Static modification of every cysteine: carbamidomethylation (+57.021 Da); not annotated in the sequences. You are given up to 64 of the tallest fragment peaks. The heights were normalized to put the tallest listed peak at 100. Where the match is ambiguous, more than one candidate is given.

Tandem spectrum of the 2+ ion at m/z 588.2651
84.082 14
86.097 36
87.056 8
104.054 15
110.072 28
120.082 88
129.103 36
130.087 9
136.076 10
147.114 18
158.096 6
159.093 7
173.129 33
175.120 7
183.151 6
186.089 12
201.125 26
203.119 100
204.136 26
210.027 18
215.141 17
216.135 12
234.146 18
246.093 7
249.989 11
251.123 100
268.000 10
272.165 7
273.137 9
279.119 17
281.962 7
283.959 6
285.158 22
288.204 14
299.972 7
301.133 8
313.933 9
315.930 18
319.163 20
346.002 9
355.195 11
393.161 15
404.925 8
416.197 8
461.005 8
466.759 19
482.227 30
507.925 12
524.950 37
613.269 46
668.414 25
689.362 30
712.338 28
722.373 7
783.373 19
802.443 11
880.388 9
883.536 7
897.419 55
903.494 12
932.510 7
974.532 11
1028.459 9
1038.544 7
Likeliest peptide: FMNAVMYDGK
ID confidence: 99%
Modifications: none; Error: +0.5 ppm; Matched intensity: 49%; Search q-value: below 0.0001; Order taken from the database: none
Explained peaks: 84.08 -> Imm-K-NH3 | 87.06 -> Imm-N | 104.05 -> Imm-M | 120.08 -> Imm-F | 129.10 -> y1-H2O | 130.09 -> y1-NH3 | 136.08 -> Imm-Y | 147.11 -> y1 | 186.09 -> internal-NA | 204.14 -> y2 | 246.09 -> internal-MN | 251.12 -> a2 | 279.12 -> b2 | 285.16 -> internal-NAV | 319.16 -> y3 | 393.16 -> b3 | 416.20 -> internal-MNAV | 482.23 -> y4 | 613.27 -> y5 | 712.34 -> y6 | 783.37 -> y7 | 880.39 -> y8-NH3 | 897.42 -> y8 | 1028.46 -> y9

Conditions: Proteolytic enzyme: trypsin. For these measurements the instrument was Q Exactive.